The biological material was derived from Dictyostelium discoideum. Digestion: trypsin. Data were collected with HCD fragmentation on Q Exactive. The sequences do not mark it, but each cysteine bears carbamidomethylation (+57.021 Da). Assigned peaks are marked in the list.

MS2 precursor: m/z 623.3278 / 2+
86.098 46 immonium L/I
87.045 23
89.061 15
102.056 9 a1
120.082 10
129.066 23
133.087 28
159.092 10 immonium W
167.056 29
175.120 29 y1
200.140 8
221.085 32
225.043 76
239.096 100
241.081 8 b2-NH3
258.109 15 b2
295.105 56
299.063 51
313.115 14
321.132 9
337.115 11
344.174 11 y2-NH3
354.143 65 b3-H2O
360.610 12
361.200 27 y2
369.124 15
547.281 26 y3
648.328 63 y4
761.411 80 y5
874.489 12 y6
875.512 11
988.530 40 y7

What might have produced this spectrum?
EQNLLTWWR, confident

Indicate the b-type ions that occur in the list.
b2.

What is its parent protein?
NADH dehydrogenase [ubiquinone] iron-sulfur protein 7, mitochondrial (ndufs7, Q54NI6), residues 169 to 177.

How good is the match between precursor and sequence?
By calculation the m/z is 623.3224, which means an error of +8.7 ppm.

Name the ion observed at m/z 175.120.
m/z 175.120 is due to y1, that is, the last residue (R), charge 1+.